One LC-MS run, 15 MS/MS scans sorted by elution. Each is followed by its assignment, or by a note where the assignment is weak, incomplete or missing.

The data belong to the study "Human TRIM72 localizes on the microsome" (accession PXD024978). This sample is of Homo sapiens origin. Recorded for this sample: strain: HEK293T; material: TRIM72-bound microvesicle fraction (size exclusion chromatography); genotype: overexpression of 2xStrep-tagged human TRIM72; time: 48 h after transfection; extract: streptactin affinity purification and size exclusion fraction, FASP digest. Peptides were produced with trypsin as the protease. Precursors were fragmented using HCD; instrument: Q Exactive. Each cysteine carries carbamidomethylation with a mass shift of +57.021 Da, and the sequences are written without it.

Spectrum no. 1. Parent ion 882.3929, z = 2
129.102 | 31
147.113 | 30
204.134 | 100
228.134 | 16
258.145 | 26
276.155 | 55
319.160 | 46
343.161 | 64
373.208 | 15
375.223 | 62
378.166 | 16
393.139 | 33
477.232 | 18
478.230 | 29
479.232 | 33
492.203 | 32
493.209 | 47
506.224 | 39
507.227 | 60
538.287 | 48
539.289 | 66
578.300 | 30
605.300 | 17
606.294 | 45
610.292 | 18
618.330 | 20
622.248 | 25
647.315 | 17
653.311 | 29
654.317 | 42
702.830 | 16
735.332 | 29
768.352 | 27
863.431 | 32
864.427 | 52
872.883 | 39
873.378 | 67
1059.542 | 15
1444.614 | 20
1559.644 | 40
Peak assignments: y1-18 (129.102), y1 (147.113), y2 (204.134), y3 (319.160), y5 (477.232), y13^2 (702.830), precursor-18^2 (872.883), precursor-17^2 (873.378), y10 (1059.542), b13 (1444.614), b14 (1559.644)
Likeliest peptide: NEDETDRPSLESAN(+0.98)GK selected as M+1 (55%)
Precursor neutral mass: 1762.771 Da (M+1 peak)

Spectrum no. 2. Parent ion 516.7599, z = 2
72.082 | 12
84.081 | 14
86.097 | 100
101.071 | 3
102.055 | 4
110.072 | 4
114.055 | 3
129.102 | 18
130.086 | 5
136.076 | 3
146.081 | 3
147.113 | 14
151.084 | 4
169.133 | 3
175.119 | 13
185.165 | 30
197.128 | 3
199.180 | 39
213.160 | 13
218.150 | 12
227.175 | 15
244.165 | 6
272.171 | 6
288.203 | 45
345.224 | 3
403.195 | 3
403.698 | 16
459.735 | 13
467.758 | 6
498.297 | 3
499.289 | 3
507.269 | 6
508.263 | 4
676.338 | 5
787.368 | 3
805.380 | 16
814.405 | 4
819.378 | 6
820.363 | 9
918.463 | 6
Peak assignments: -
Likeliest peptide: none found
Precursor neutral mass: 1031.505 Da

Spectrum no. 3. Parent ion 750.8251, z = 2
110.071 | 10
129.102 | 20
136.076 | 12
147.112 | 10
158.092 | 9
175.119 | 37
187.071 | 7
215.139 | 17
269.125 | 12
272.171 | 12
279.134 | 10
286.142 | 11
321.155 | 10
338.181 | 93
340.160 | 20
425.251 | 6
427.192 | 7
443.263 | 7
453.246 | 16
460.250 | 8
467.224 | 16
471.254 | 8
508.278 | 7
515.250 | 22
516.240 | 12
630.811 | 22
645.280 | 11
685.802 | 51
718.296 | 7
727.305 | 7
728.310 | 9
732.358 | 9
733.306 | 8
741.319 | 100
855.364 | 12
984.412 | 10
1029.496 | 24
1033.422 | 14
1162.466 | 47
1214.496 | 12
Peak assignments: Y immonium (136.076), y1-17 (158.092), y1 (175.119), b2-17 (269.125), y2-17 (321.155), y2 (338.181), y3 (467.224), b4 (516.240), b5 (645.280), y10^2 (685.802), y5 (727.305), y5 isotope (728.310), precursor-18^2 (741.319), y6 (855.364), y7 (984.412), b8 (1033.422), b9 (1162.466), y9 (1214.496)
Likeliest peptide: ERTEEQMEEYR selected as M+1 (99%)
Intensity explained: 64%
Backbone bonds with an ion: 8 of 10
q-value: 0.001
Precursor neutral mass: 1499.636 Da (M+1 peak)

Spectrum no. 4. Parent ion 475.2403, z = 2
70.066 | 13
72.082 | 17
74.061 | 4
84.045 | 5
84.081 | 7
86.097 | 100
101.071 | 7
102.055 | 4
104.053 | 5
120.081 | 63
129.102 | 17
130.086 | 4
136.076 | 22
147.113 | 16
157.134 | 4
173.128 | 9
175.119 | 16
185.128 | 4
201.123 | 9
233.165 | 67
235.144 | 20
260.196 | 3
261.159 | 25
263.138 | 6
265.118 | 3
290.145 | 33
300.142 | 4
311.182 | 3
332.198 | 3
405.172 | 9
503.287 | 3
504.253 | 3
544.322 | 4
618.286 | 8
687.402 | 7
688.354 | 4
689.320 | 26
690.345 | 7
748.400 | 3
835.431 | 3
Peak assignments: V immonium (72.082), L/I immonium (86.097), F immonium (120.081), LA-28 internal (157.134), y1 (175.119), LA internal (185.128), a2 (233.165), b2 (261.159), y2 (290.145), b3 (332.198), y3 (405.172), y5 (618.286), y6 (689.320)
Likeliest peptide: FLANVN(+0.98)DR (95%)
Precursor error: -0.5 ppm
Intensity explained: 66%
Backbone bonds with an ion: 5 of 7
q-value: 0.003
Precursor neutral mass: 948.466 Da

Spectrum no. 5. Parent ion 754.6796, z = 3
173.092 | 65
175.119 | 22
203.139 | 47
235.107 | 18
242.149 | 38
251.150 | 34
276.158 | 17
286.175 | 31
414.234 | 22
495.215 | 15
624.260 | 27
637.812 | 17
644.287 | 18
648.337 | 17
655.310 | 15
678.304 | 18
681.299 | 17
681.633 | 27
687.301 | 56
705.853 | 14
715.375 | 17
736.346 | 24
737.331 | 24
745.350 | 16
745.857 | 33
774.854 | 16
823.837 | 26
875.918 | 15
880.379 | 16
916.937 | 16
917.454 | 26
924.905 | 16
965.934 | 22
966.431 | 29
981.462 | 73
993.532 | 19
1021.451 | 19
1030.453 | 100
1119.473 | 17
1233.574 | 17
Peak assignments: b2 (173.092), y2 (203.139), b3 (286.175), b4 (414.234), y16-98^2 (875.918), b17-98^2 (916.937), y16^2 (924.905), b17^2 (965.934), b17^2 isotope (966.431), b18-98^2 (981.462), b18-18^2 (1021.451), b18^2 (1030.453)
Likeliest peptide: TALQPLKHS(+79.97)DSKEDDGQEIA (40%); or TALQPLKHSDS(+79.97)KEDDGQEIA (40%)
The peaks do not settle the modification site.
Precursor neutral mass: 2261.017 Da

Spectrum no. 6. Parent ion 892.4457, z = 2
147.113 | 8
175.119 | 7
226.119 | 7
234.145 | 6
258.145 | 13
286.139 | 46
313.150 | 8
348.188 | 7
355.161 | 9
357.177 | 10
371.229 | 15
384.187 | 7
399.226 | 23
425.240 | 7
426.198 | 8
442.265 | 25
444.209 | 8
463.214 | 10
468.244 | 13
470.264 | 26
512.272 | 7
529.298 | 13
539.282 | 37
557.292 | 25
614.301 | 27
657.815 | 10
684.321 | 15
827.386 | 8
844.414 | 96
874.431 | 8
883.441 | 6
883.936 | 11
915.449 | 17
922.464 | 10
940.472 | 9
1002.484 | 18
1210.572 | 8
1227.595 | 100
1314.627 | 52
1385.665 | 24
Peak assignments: y1 (147.113), PQ internal (226.119), y2 (234.145), a3 (258.145), b3 (286.139), SPQ internal (313.150), y3 (348.188), a4 (371.229), ASPQ internal (384.187), b4 (399.226), a5 (442.265), y4 (463.214), b5 (470.264), a6 (529.298), b6-18 (539.282), b6 (557.292), y12^2 (614.301), y13^2 (657.815), y8-17 (827.386), y8 (844.414), precursor-18^2 (883.441), precursor-17^2 (883.936), y9 (915.449), b10-18 (922.464), b10 (940.472), y10 (1002.484), y12-17 (1210.572), y12 (1227.595), y13 (1314.627), y14 (1385.665)
Likeliest peptide: N(+0.98)GILASPQSAPGNLDNSK (98%)
Precursor error: +1.1 ppm
Intensity explained: 88%
Backbone bonds with an ion: 11 of 17
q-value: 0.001
Precursor neutral mass: 1782.877 Da

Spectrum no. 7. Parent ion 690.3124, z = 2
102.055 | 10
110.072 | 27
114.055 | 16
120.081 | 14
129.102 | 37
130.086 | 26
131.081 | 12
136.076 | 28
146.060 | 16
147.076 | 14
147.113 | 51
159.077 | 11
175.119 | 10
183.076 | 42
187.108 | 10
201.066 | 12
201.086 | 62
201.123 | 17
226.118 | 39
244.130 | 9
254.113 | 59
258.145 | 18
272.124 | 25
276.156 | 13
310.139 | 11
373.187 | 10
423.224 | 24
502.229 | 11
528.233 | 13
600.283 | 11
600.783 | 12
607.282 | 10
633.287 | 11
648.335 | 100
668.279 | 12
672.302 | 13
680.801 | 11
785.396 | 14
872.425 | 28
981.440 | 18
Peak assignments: E immonium (102.055), H immonium (110.072), y1-18 (129.102), y1-17 (130.086), a2 (147.076), y1 (147.113), EA-18 internal (183.076), y2-17 (187.108), EA internal (201.086), a3 (244.130), b3-18 (254.113), b3 (272.124), y6 (648.335), precursor-17^2 (680.801), y7 (785.396), y8 (872.425)
Likeliest peptide: SSPSM(+15.99)SHMEALGK selected as M+2 (85%)
Intensity explained: 59%
Backbone bonds with an ion: 5 of 12
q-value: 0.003
Precursor neutral mass: 1378.610 Da (M+2 peak)

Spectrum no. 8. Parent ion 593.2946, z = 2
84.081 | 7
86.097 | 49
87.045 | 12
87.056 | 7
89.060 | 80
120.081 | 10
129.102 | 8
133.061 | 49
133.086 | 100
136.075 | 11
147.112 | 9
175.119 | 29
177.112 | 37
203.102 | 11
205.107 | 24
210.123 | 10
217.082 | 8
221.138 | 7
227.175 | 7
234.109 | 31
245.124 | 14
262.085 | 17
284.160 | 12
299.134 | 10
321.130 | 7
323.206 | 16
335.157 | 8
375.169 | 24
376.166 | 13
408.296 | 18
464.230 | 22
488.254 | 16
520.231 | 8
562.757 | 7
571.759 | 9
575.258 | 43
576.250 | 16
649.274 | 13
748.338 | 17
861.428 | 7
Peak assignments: L/I immonium (86.097), N immonium (87.056), y1 (133.061), Y immonium (136.075), y2-17 (217.082), y2 (234.109), b2 (262.085), y3 (335.157), b3 (375.169), b4 (488.254)
Likeliest peptide: TCLLISYTTN (99%)
Precursor error: -0.1 ppm
Intensity explained: 27%
Backbone bonds with an ion: 6 of 9
Precursor neutral mass: 1184.575 Da

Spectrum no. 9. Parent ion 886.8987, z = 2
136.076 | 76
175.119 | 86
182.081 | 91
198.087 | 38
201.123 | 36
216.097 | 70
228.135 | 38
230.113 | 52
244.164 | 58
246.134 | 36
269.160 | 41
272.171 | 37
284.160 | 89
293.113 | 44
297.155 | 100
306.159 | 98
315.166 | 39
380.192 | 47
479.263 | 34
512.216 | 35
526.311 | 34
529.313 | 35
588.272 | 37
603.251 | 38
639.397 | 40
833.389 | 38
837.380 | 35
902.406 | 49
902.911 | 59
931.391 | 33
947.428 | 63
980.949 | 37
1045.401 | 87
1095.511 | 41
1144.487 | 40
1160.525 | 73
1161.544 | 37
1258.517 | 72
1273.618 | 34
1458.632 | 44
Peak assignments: y1 (175.119), b3-18 (198.087), SI internal (201.123), b3 (216.097), IN internal (228.135), b4-18 (297.155), y2 (306.159), b4 (315.166), y7-98 (833.389), y8-98 (947.428), y8 (1045.401), y10-98 (1160.525), y10 (1258.517), y11-98 (1273.618), y12 (1458.632)
Likeliest peptide: GASVSINVNTS(+79.97)LEDMR (85%); or GASVSINVNT(+79.97)SLEDMR (5%)
The peaks do not settle the modification site.
Precursor error: +0.9 ppm
Intensity explained: 44%
Backbone bonds with an ion: 6 of 15
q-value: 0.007
Precursor neutral mass: 1771.783 Da

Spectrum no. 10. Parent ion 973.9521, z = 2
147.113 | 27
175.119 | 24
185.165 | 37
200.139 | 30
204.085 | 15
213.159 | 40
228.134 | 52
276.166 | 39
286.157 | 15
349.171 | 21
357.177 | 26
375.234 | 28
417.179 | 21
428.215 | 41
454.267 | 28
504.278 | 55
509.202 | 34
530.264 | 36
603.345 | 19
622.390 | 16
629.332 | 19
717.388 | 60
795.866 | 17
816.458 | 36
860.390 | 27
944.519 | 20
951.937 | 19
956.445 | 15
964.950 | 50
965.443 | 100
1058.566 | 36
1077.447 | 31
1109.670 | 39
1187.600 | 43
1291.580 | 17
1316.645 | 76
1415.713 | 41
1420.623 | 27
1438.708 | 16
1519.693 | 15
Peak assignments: -
Likeliest peptide: no confident match
Precursor neutral mass: 1945.890 Da

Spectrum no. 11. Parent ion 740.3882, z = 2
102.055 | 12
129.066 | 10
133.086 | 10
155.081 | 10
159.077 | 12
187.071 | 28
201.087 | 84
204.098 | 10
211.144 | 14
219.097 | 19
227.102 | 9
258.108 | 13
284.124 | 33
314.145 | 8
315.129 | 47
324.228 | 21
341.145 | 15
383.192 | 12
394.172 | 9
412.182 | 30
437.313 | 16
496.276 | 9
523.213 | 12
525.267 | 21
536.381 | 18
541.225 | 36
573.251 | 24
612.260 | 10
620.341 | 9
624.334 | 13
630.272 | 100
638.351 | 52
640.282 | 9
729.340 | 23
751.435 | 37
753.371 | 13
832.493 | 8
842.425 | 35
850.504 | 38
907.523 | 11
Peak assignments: E immonium (102.055), GA internal (129.066), GP internal (155.081), a2 (159.077), b2 (187.071), y2-18 (201.087), PL internal (211.144), y2 (219.097), PE internal (227.102), EGA internal (258.108), GPE internal (284.124), b3 (315.129), PLL internal (324.228), GPEG internal (341.145), VGPE internal (383.192), b4-18 (394.172), b4 (412.182), PLLL internal (437.313), b5 (525.267), PLLLV internal (536.381), y6 (573.251), y7-18 (612.260), b6-18 (620.341), y7 (630.272), b6 (638.351), y8 (729.340), b7 (751.435), b8-18 (832.493), y9 (842.425), b8 (850.504), b9 (907.523)
Likeliest peptide: N(+0.98)AQPLLLVGPEGAEA (98%)
Precursor error: +0.1 ppm
Intensity explained: 87%
Backbone bonds with an ion: 9 of 14
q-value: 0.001
Precursor neutral mass: 1478.762 Da

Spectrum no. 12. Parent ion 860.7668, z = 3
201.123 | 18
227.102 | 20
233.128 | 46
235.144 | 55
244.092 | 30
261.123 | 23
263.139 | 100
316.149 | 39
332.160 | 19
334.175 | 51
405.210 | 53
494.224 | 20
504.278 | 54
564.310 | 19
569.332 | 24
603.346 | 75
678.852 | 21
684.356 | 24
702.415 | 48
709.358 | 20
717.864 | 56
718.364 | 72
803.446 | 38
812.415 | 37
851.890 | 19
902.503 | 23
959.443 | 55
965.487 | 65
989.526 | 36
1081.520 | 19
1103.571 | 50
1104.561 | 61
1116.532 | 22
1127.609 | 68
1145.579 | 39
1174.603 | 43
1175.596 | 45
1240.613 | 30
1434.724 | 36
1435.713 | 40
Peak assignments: TV internal (201.123), PY-28 internal (233.128), a2 (235.144), DQ internal (244.092), PY internal (261.123), b2 (263.139), YAP internal (332.160), b3 (334.175), y3 (405.210), y4 (504.278), PASTLV internal (569.332), y5 (603.346), y6 (702.415), y13-17^2 (709.358), y13^2 (717.864), y13^2 isotope (718.364), b9 (902.503), y9 (989.526), y10 (1103.571), b11 (1145.579), y11 (1174.603), y11 isotope (1175.596), y23^2 (1240.613), y13 (1434.724)
Likeliest peptide: VYAPASTLVDQPYANEGTVVVTER selected as M+1 (75%); or VYAPASTLVDQPYAN(+0.98)EGTVVVTER (10%)
The 1 Da shift has two readings: isotope or deamidation.
Precursor neutral mass: 2579.279 Da (M+1 peak)

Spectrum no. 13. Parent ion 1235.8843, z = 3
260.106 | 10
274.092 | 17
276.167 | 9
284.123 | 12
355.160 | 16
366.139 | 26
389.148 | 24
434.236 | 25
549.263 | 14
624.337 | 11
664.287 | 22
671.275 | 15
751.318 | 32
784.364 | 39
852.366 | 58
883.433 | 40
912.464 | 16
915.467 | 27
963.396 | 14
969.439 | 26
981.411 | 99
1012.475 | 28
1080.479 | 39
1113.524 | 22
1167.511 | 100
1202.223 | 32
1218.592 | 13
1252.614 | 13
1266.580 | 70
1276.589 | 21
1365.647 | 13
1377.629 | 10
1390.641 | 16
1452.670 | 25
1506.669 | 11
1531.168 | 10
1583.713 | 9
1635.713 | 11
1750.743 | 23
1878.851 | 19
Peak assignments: b2 (260.106), y2 (276.167), EPG internal (284.123), QEP internal (355.160), b3 (389.148), y4 (434.236), y5 (549.263), PGQIVE internal (624.337), y6 (664.287), b6 (671.275), y7 (751.318), b7 (784.364), y8 (852.366), b8 (883.433), y9-18 (963.396), y9 (981.411), b9 (1012.475), y10 (1080.479), b10 (1113.524), y11 (1167.511), y12 (1266.580), b11 (1276.589), y13 (1365.647), b12 (1377.629), y14 (1452.670), b13 (1506.669), b14 (1635.713), b15 (1750.743)
Likeliest peptide: MQEPGQIVETYTEEDPEGAM(+15.99)SVVSVETSDDGTTR selected as M+2 (95%)
Intensity explained: 78%
Backbone bonds with an ion: 24 of 33
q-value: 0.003
Precursor neutral mass: 3704.631 Da (M+2 peak)

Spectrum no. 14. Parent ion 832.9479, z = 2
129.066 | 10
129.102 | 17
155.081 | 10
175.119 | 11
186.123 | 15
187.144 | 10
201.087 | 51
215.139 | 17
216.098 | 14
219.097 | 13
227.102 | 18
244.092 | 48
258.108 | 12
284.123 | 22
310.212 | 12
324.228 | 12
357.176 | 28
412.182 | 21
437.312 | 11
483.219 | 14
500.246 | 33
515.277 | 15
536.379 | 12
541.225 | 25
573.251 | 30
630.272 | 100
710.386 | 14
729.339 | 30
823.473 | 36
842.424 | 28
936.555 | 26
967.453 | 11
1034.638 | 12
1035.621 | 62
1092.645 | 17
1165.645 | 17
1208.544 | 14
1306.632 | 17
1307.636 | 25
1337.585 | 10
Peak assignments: GA internal (129.066), GP internal (155.081), b2 (186.123), y2-18 (201.087), y2 (219.097), PE internal (227.102), EGA internal (258.108), b3-17 (284.123), PLL internal (324.228), N(+0.98)AQP internal (412.182), PLLL internal (437.312), b5-17 (483.219), b5 (500.246), PLLLV internal (536.379), y6 (573.251), y7 (630.272), b7 (710.386), y8 (729.339), b8 (823.473), y9 (842.424), b9 (936.555), b10 (1035.621), b11 (1092.645), y12 (1165.645)
Likeliest peptide: GKN(+0.98)AQPLLLVGPEGAEA (90%)
Precursor error: +1.9 ppm
Intensity explained: 68%
Backbone bonds with an ion: 8 of 16
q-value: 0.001
Precursor neutral mass: 1663.881 Da

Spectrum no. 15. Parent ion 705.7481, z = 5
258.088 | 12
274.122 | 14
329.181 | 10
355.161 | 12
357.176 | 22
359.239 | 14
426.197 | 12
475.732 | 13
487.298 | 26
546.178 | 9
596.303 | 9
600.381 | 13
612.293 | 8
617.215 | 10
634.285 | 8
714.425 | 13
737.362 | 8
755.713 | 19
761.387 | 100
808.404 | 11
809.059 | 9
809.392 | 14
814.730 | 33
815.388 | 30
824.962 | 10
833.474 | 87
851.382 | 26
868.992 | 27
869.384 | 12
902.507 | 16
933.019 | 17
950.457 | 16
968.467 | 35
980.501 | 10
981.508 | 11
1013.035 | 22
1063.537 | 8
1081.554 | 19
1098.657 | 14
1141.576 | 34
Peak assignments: LC internal (274.122), a4 (329.181), AGEP internal (355.161), b4 (357.176), y3 (359.239), y4 (487.298), PCCQ internal (546.178), b7 (596.303), y5 (600.381), PCCQA internal (617.215), y6 (714.425), y20^3 (761.387), y21^3 (814.730), y15-17^2 (824.962), y15^2 (833.474), b10-18 (851.382), y16^2 (868.992), y8 (902.507), y17^2 (933.019), b11-18 (950.457), b11 (968.467), y18^2 (1013.035), b12-18 (1063.537), b12 (1081.554), y20^2 (1141.576)
Likeliest peptide: VAGEPAADGTVLCPCCQAPTRPQALSTNLQLAR selected as M+2 (90%)
Intensity explained: 76%
Backbone bonds with an ion: 14 of 32
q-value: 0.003
Precursor neutral mass: 3523.704 Da (M+2 peak)